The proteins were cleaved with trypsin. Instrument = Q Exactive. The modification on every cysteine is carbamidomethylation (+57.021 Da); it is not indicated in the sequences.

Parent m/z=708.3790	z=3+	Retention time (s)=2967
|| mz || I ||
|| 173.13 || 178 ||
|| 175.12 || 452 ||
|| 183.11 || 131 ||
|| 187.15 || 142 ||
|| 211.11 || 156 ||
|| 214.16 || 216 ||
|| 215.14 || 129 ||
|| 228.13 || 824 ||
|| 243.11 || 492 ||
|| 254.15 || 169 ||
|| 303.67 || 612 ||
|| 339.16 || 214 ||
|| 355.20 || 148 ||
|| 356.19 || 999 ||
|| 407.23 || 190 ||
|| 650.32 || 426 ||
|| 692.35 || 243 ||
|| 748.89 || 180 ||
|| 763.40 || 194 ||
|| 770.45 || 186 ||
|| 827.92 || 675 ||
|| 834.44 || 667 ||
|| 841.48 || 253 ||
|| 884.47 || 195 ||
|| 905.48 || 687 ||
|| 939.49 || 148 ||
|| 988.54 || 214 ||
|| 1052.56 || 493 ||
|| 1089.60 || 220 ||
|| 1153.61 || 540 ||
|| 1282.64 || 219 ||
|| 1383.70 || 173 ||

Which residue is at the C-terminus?
Arginine, R.

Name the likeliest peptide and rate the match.
INQIGTLTETFAAIEM[Oxidation]AKR
Match confidence: secure
Alternative assignments: nothing close

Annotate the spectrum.
mz,ion
175.12,y1
650.32,y5
763.40,y6
834.44,y7
905.48,y8
1052.56,y9
1153.61,y10
1282.64,y11
1383.70,y12
692.35,y12^2+
748.89,y13^2+
827.92,y15^2+
884.47,y16^2+
228.13,b2
356.19,b3
841.48,b8
770.45,y7-64
1089.60,y10-64
939.49,y17-18^2+
211.11,b2-17
339.16,b3-17
187.15,internal TL-28
215.14,internal TL
243.11,internal NQ

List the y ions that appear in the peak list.
y1, y5, y6, y7, y8, y9, y10, y11, y12, y13, y15 and y16.

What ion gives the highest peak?
Identity of m/z 356.19: b3 - the first 3 residues (INQ), charge 1+.

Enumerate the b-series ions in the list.
b2, b3 and b8.

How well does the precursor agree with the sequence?
The error is +2.8 ppm relative to the theoretical m/z of 708.3770.